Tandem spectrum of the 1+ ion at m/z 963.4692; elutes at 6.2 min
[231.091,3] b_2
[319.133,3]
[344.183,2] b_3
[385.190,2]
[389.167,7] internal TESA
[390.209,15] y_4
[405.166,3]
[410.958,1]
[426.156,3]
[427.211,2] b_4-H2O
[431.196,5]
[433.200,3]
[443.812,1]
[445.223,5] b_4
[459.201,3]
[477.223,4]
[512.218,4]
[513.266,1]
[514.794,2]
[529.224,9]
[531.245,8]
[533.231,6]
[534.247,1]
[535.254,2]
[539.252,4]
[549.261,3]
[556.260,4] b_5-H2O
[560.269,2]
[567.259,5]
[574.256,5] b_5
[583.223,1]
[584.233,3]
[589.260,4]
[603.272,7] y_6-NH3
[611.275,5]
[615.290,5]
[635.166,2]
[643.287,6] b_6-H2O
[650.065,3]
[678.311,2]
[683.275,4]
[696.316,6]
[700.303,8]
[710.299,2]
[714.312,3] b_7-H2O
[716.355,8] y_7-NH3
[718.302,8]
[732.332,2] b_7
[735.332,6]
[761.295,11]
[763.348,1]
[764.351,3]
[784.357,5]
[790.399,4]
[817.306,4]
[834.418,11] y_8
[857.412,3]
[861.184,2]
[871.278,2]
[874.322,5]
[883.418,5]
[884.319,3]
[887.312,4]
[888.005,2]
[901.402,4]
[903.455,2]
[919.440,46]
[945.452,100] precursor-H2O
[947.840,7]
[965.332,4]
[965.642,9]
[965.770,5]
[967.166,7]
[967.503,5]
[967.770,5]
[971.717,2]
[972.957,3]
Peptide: ETITESAGR (confidence 95%)
Formula: C38H66N12O17; Calculated mass: 962.4669 Da; Mass error: -5.2 ppm; Explained intensity: 38%; Bonds covered: 6 of 8; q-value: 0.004; Source protein: Calcium load-activated calcium channel (TMCO1, Q9UM00); Taxon: Homo sapiens; Stretches of unproven order: S6-A7, G8-R9

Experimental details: Source organism: Homo sapiens. Sample conditions: material: pleural effusion cells; clinical group: epithelioid malignant pleural mesothelioma; extract: HLA class I peptides (W6/32 immunoprecipitation). Prep note: protease digestion skipped. Instrument of acquisition: Bruker Daltonics timsTOF series.